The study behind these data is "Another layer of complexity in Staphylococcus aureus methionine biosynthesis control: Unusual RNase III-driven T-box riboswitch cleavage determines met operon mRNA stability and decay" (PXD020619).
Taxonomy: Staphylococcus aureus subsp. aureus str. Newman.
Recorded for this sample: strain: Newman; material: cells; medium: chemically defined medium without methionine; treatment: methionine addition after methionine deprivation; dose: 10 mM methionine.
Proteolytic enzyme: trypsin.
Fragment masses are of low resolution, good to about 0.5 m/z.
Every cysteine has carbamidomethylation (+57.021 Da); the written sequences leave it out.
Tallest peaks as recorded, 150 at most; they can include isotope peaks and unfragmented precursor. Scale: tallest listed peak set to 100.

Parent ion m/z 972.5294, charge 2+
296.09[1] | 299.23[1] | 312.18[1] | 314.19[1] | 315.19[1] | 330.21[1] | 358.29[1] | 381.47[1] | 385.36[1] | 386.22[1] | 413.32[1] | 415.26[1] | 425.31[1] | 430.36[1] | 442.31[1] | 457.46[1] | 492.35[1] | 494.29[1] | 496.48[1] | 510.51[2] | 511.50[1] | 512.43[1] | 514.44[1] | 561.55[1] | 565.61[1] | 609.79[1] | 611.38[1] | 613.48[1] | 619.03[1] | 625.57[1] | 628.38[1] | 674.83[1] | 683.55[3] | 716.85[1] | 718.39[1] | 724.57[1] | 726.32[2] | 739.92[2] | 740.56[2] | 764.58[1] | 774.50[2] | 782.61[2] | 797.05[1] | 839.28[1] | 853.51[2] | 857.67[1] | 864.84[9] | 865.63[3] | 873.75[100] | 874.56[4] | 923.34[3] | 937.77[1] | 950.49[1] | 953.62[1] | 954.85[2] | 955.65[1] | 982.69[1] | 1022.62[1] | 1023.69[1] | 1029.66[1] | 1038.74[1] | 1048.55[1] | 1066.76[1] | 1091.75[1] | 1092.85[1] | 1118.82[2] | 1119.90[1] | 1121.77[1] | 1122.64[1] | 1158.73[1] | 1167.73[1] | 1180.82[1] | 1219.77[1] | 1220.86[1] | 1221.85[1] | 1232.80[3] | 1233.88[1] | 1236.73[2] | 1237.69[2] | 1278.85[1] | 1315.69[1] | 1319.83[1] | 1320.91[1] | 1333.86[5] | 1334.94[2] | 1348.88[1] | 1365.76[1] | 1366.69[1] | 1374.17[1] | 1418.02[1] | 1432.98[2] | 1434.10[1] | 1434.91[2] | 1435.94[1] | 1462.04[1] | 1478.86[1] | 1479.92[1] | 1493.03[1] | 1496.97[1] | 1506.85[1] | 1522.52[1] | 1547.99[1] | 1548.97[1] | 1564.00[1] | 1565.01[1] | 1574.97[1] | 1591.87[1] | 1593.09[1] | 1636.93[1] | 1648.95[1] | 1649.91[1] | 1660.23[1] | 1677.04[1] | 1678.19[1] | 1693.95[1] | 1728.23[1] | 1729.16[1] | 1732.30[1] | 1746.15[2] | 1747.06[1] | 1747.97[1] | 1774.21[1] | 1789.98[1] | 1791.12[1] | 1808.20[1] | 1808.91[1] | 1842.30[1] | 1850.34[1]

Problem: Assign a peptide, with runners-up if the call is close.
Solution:
1. VVPTDVTNK(+8.01)EEVDELIK(+8.01), probability 0.99

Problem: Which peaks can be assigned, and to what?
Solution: 510.51 = y4; 1232.80 = y10; 1333.86 = y11; 1746.15 = y15; 873.75 = y15²⁺; 923.34 = y16²⁺; 782.61 = b14²⁺; 864.84 = y15-H2O²⁺; 511.50 = y4 13C; 1233.88 = y10 13C; 1334.94 = y11 13C; 1747.06 = y15 13C

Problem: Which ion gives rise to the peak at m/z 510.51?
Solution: That peak, m/z 510.51, is y4: the last 4 residues (ELIK), charge 1+.

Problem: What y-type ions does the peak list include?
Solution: y4, y10, y11, y15 and y16.